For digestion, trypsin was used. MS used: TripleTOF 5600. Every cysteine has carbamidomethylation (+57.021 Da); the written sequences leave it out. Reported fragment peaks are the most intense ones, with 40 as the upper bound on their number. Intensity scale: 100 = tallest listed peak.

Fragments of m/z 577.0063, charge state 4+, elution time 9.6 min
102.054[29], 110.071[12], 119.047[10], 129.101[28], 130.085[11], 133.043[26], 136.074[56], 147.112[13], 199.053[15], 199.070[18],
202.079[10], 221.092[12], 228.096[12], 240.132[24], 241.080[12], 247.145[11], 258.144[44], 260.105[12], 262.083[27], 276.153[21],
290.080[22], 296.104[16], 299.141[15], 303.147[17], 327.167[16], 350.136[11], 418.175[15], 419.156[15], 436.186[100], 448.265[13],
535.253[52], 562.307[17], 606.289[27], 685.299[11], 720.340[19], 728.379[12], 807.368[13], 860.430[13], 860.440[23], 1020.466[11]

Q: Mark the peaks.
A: 147.11 is y1, 276.15 is y2, 436.19 is y3, 535.25 is y4, 606.29 is y5, 720.34 is y6, 807.37 is y7, 448.27 is b3, 562.31 is b4, 860.44 is b7, 1020.47 is b8, 685.30 is b11++, 129.10 is y1-H2O, 130.09 is y1-NH3, 258.14 is y2-H2O, 418.18 is y3-H2O, 419.16 is y3-NH3, 728.38 is b6-H2O, 221.09 is internal-YG, 260.11 is internal-VC, 262.08 is internal-CE-CO, 290.08 is internal-CE, 350.14 is internal-YGE, 102.05 is imm(E), 133.04 is imm(C(cam)), 136.07 is imm(Y)

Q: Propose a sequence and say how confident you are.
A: KYRNPSNCYGEESNAVCEK [near certain, 99%]

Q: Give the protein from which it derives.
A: Alpha-2-macroglobulin (A2M, Q7SIH1), residues 271 to 289.